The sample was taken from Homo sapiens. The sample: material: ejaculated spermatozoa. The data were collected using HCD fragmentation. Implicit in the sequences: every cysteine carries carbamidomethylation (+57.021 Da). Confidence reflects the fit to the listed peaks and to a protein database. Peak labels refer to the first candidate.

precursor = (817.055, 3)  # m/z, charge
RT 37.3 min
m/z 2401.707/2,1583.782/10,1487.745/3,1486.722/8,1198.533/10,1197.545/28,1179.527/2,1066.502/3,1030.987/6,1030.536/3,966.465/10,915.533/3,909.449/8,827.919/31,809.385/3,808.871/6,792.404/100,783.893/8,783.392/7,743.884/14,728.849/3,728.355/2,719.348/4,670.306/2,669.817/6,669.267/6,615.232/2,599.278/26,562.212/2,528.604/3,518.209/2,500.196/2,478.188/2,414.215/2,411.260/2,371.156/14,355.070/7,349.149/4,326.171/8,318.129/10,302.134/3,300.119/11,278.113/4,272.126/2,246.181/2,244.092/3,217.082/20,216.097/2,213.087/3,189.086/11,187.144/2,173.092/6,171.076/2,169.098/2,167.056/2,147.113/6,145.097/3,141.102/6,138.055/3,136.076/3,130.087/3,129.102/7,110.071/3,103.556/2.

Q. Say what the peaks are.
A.
147.113	y1
246.181	y2
915.533	y8
1486.722	y13
743.884	y13++
1583.782	y14
792.404	y14++
827.919	y15++
909.449	y16++
966.465	y17++
1030.987	y18++
1066.502	y19++
217.082	b2
318.129	b3
518.209	b5
129.102	y1-H2O
130.087	y1-NH3
783.392	y14-H2O++
783.893	y14-NH3++
300.119	b3-H2O
371.156	b4-H2O
500.196	b5-H2O
615.232	b6-NH3
189.086	a2
141.102	internal AP-CO
145.097	internal TA-CO
169.098	internal AP
173.092	internal TA
216.097	internal EN-CO
244.092	internal EN
278.113	internal NY
302.134	internal ETA
349.149	internal NYA
478.188	internal AENY
669.267	internal PPETED
136.076	Imm-Y

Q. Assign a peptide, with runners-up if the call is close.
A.
* SETAENYAPPETEDVSNRNVVK (prob. 0.99)

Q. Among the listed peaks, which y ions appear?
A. y1, y2, y8, y13, y14, y15, y16, y17, y18 and y19.

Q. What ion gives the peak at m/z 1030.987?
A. Ion: y18++. m/z: 1030.987. Corresponds to the last 18 residues (ENYAPPETEDVSNRNVVK), charge 2+.

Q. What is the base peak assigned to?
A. What appears at m/z 792.404 is y14++, namely the last 14 residues (PPETEDVSNRNVVK), charge 2+.